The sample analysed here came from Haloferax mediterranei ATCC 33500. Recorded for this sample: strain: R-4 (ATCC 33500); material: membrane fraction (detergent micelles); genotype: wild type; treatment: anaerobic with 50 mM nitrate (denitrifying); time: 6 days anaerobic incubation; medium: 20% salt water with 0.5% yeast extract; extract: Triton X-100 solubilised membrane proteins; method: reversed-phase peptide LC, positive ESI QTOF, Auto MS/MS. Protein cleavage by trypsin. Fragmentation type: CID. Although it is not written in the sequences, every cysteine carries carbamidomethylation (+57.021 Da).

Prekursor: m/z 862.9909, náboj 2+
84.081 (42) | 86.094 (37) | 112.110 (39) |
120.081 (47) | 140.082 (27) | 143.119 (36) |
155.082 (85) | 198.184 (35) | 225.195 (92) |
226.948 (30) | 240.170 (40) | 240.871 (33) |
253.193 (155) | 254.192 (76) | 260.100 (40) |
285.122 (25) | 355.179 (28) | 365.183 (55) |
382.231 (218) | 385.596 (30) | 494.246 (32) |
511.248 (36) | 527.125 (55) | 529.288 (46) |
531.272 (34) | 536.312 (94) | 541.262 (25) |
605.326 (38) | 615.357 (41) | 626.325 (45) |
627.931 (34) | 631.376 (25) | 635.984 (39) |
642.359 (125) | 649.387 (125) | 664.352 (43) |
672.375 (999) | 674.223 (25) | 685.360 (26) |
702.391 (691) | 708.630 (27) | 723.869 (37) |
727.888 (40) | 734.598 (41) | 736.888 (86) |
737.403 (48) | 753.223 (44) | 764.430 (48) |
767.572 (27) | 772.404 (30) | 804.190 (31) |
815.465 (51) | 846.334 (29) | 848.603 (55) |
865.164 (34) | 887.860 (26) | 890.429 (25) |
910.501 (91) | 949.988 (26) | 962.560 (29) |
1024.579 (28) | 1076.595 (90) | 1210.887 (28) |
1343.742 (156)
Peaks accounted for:
702.391: y6
815.465: y7 +I
962.560: y8 +F
1076.595: y9 +N
1343.742: y12 +PGI
672.375: y12²⁺
736.888: y13²⁺ +E
253.193: b2 +[+26.0157]-LL
382.231: b3 +E
536.312: b5 +PG
649.387: b6 +I
910.501: b8 +NF
685.360: y6-NH3
727.888: y13-H2O²⁺
631.376: b6-H2O
112.110: a1
225.195: a2
155.082: int(PG)
642.359: int(PGINFI)
86.094: imm. L/I
120.081: imm. F
Proposed sequence: [+26.0157]-LLEPGINFIPPFVSR, 0.90
Intensity explained: 68%
Cleavages seen: 7 of 14
Source protein: Phosphoesterase (hflC, I3R2N0)
Protein's organism: Haloferax mediterranei
Stretches of unproven order: L1-L2, P4-G5, P10-R15